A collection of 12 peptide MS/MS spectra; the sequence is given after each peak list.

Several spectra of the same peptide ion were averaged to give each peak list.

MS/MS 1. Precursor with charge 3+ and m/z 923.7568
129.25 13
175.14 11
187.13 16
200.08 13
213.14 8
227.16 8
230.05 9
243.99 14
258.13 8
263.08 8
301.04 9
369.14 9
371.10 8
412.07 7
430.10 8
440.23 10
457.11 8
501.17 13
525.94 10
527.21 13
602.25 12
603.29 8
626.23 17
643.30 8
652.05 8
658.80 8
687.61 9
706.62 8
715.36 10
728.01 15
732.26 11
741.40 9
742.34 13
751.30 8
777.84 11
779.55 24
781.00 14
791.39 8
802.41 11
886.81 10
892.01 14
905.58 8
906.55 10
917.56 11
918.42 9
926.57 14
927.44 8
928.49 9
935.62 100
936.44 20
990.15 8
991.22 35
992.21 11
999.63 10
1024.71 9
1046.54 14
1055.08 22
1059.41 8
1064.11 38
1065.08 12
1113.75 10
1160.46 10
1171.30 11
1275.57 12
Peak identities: 175.14 y1; 501.17 y5; 602.25 y6; 715.36 y7; 802.41 y8; 1059.41 y10; 1275.57 y12; 886.81 y17^2+; 935.62 y18^2+; 999.63 y19^2+; 1064.11 y20^2+; 1113.75 y21^2+; 187.13 b2; 243.99 b3; 430.10 b5; 643.30 b7; 791.39 b16^2+; 741.40 y14-H2O^2+; 1055.08 y20-H2O^2+; 412.07 b5-H2O
Best candidate: GEGADNVEQPSADSHSEQESLTGVLGR
Confidence in the match: firm
Formula: C111H177N35O48

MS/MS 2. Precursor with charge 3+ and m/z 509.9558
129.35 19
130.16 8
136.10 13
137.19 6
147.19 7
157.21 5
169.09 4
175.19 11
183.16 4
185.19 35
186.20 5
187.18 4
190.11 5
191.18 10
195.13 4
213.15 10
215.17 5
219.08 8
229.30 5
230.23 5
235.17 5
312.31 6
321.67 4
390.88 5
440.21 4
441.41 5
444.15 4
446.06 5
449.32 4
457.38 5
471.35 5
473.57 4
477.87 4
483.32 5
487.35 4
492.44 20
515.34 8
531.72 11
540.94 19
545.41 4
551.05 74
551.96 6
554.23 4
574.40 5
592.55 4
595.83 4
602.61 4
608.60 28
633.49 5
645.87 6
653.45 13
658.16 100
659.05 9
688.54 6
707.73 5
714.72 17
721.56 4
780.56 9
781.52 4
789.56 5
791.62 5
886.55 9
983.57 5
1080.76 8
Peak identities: 147.19 y1; 487.35 y5; 688.54 y7; 789.56 y8; 886.55 y9; 983.57 y10; 492.44 y10^2+; 1080.76 y11; 540.94 y11^2+; 219.08 b2; 545.41 b5; 129.35 y1-H2O; 191.18 a2
Best candidate: FATKPPPTSNVAGLK
Confidence in the match: firm
Formula: C70H114N18O20

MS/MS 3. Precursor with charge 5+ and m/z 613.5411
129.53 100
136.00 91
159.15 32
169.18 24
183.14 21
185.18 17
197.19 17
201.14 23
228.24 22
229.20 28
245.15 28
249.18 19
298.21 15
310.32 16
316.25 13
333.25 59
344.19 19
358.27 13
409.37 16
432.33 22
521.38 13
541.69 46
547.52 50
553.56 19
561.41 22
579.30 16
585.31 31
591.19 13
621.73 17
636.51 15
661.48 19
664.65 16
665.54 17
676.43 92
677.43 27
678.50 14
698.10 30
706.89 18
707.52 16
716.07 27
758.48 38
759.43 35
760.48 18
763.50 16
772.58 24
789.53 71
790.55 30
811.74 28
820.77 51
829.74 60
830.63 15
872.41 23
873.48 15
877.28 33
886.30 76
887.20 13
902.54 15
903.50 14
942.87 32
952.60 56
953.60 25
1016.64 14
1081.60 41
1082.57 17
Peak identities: 333.25 y2; 432.33 y3; 561.41 y4; 676.43 y5; 789.53 y6; 952.60 y7; 1081.60 y8; 228.24 b2; 636.51 b6; 829.74 b16^2+; 886.30 b17^2+; 942.87 b18^2+; 316.25 y2-NH3; 820.77 b16-H2O^2+; 877.28 b17-H2O^2+; 136.00 imm. Y; 159.15 imm. W; 677.43 y5 13C; 790.55 y6 13C; 953.60 y7 13C; 1082.57 y8 13C
Best candidate: KVPVLVHDGKPVAESTIIVEYIDEVWK
Confidence in the match: firm
Formula: C143H227N33O41

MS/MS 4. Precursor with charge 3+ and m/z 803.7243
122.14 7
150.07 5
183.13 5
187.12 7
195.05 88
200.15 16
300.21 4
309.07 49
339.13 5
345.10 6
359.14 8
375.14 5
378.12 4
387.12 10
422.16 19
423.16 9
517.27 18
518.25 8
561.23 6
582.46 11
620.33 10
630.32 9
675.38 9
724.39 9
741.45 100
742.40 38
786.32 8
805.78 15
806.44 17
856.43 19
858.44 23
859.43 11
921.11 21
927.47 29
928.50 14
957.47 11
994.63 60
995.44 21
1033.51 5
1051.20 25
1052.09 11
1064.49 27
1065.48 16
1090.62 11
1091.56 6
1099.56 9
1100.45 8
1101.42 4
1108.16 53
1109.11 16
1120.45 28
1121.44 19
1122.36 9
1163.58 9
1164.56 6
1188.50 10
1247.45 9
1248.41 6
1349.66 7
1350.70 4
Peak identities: 741.45 y6; 856.43 y7; 927.47 y8; 1064.49 y9; 1163.58 y10; 582.46 y10^2+; 1349.66 y12; 675.38 y12^2+; 805.78 y15^2+; 921.11 y17^2+; 994.63 y18^2+; 1051.20 y19^2+; 1108.16 y20^2+; 195.05 b2; 309.07 b3; 422.16 b4; 724.39 y6-NH3; 742.40 y6 13C; 928.50 y8 13C; 1065.48 y9 13C; 1164.56 y10 13C; 1350.70 y12 13C
Best candidate: GHNIFDDGGFGEVHADPIKVER
Confidence in the match: firm
Formula: C106H157N31O34

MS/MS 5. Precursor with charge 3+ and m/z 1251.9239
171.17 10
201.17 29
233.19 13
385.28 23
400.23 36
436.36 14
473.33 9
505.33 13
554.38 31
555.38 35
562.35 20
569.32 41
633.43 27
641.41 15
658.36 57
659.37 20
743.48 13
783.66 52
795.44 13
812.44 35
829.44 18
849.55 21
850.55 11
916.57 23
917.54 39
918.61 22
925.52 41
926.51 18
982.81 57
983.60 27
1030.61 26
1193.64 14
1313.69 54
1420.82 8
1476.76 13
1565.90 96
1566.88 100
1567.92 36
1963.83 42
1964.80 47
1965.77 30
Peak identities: 554.38 y4; 917.54 y7; 1030.61 y8; 1193.64 y9; 1565.90 y13; 783.66 y13^2+; 1963.83 y16; 982.81 y16^2+; 400.23 b4; 829.44 b7; 633.43 y5-H2O; 569.32 b5-NH3; 812.44 b7-NH3; 925.52 b8-NH3; 918.61 y7 13C; 926.51 b8-NH3 13C; 1566.88 y13 13C; 1964.80 y16 13C
Best candidate: GNPMWNELPVSTSTLYPWDPSSTYIHEPPYFK
Confidence in the match: good
Formula: C176H245N39O51S

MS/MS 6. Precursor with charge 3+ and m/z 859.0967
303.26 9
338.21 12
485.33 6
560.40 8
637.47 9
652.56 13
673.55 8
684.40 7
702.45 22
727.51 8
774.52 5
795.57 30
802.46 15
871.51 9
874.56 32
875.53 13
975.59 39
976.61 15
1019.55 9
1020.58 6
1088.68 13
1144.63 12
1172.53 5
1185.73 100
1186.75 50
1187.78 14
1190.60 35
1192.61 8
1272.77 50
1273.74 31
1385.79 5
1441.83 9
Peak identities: 303.26 y2; 874.56 y8; 975.59 y9; 1088.68 y10; 1185.73 y11; 1272.77 y12; 1385.79 y13; 702.45 b6; 1019.55 b9; 1190.60 b11; 652.56 b12^2+; 338.21 b3-H2O; 1172.53 b11-H2O; 875.53 y8 13C; 976.61 y9 13C; 1020.58 b9 13C; 1186.75 y11 13C; 1273.74 y12 13C
Best candidate: HFAQSMVSMGNISPLTGSQGEIRK
Confidence in the match: good
Formula: C109H179N33O35S2

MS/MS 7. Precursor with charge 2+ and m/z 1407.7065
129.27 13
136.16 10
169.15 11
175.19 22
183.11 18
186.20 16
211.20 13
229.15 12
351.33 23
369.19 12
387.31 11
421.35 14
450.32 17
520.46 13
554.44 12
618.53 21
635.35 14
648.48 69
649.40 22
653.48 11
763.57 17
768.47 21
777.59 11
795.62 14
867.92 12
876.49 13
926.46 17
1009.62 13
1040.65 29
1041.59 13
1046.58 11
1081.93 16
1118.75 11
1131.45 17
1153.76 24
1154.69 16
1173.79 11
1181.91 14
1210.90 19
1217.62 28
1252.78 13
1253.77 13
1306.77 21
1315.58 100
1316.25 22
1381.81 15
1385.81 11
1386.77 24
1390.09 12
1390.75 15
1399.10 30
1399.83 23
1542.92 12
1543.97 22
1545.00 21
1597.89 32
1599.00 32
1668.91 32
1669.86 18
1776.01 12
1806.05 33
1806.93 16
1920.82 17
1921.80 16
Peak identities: 175.19 y1; 421.35 y3; 520.46 y4; 648.48 y5; 763.57 y6; 926.46 y7; 1040.65 y8; 1153.76 y9; 1252.78 y10; 1381.81 y11; 1597.89 y13; 1668.91 y14; 1806.05 y15; 1131.45 y20^2+; 1181.91 y21^2+; 1315.58 y24^2+; 186.20 b2; 554.44 b6; 653.48 b7; 795.62 b9; 1009.62 b11; 1217.62 b13; 169.15 b2-NH3; 635.35 b7-H2O; 777.59 b9-H2O; 876.49 b10-H2O; 1118.75 a12; 1399.10 p-H2O^2+; 136.16 imm. Y; 649.40 y5 13C; 1041.59 y8 13C; 1154.69 y9 13C; 1599.00 y13 13C; 1669.86 y14 13C; 1806.93 y15 13C
Best candidate: GQPLGTVAAVDHASEEVLNYDQVFVR
Confidence in the match: firm
Formula: C124H192N34O41

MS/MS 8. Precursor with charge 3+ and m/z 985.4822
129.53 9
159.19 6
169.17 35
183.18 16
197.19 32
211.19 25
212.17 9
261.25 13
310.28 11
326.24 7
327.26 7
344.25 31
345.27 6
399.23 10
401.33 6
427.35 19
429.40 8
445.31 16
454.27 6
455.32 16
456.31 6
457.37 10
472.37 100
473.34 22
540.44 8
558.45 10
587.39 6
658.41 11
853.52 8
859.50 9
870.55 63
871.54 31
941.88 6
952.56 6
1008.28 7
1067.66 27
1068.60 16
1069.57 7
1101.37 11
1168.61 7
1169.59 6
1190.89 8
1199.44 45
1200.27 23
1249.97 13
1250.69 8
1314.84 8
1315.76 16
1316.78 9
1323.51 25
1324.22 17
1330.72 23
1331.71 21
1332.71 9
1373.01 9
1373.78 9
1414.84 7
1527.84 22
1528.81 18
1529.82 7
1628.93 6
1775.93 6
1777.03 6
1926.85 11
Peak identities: 261.25 y2; 472.37 y4; 587.39 y5; 658.41 y6; 870.55 y8; 1330.72 y12; 1008.28 y18^2+; 1101.37 y19^2+; 1199.44 y21^2+; 1249.97 y22^2+; 1323.51 y23^2+; 1373.01 y24^2+; 211.19 b2; 310.28 b3; 457.37 b4; 558.45 b5; 454.27 y4-H2O; 455.32 y4-NH3; 853.52 y8-NH3; 540.44 b5-H2O; 183.18 a2; 429.40 a4; 159.19 imm. W; 456.31 y4-NH3 13C; 473.34 y4 13C; 871.54 y8 13C; 1331.71 y12 13C
Best candidate: IPVFTPVWIANRDDPFTDPDADPNNK
Confidence in the match: good
Formula: C134H196N34O42

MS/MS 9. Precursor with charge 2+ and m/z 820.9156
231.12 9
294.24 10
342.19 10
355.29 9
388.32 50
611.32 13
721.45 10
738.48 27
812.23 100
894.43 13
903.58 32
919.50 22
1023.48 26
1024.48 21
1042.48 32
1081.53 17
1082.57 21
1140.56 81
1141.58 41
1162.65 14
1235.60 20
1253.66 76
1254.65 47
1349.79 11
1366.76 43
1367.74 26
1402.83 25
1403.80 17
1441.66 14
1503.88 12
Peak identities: 388.32 y3; 903.58 y8; 1402.83 y12; 1503.88 y13; 738.48 b6; 1140.56 b10; 1253.66 b11; 1366.76 b12; 721.45 b6-NH3; 894.43 b8-H2O; 1023.48 b9-H2O; 1235.60 b11-H2O; 1349.79 b12-NH3; 812.23 p-H2O^2+; 1141.58 b10 13C; 1254.65 b11 13C; 1367.74 b12 13C; 1403.80 y12 13C
Best candidate: HTEQNQSSEVLIQK
Confidence in the match: good
Formula: C68H113N21O26

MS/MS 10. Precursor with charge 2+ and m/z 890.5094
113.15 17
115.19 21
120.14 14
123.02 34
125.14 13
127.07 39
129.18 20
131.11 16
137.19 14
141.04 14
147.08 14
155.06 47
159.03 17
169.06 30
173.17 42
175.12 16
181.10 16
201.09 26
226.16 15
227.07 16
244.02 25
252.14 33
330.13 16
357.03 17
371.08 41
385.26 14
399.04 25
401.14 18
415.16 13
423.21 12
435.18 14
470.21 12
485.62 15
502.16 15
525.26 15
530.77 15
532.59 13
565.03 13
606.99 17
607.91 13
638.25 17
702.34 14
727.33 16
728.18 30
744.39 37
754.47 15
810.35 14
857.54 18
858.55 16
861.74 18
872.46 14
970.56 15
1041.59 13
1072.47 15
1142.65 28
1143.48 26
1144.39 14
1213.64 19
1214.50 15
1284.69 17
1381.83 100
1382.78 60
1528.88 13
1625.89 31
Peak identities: 175.12 y1; 744.39 y8; 857.54 y9; 970.56 y10; 1041.59 y11; 1142.65 y12; 1213.64 y13; 1284.69 y14; 1381.83 y15; 1528.88 y16; 1625.89 y17; 155.06 b2; 252.14 b3; 399.04 b4; 638.25 b7; 810.35 b9; 727.33 y8-NH3; 127.07 a2; 371.08 a4; 120.14 imm. F; 1214.50 y13 13C; 1382.78 y15 13C
Best candidate: GPPFPAATALIGAASLLGR
Confidence in the match: firm
Formula: C82H134N22O22

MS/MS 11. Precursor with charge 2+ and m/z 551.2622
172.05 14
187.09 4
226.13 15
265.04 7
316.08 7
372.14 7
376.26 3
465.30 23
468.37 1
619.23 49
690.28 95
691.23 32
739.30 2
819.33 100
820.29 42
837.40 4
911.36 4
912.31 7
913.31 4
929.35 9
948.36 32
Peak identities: 619.23 y5; 690.28 y6; 819.33 y7; 929.35 y8-H2O; 265.04 b3-H2O; 465.30 b5-H2O or y8-H2O^2+; 691.23 y6 13C; 820.29 y7 13C
Best candidate: GPQEADELSR
Confidence in the match: good
Formula: C44H72N14O19

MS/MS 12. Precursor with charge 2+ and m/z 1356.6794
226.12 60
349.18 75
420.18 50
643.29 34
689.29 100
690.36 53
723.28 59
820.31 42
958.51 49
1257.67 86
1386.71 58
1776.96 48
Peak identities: 689.29 y7; 958.51 y10; 1257.67 y13; 1386.71 y14; 1776.96 y17; 349.18 b4; 723.28 b8; 820.31 b9-NH3; 420.18 a5; 690.36 y7 13C
Best candidate: GGYAVGAFNVYNLEGIEAVVAAAEAEK
Confidence in the match: good
Formula: C122H186N30O40

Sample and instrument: Derived from Zea mays. The fragmentation method was HCD. Fragments were measured at unit resolution, so match them within 0.5 m/z.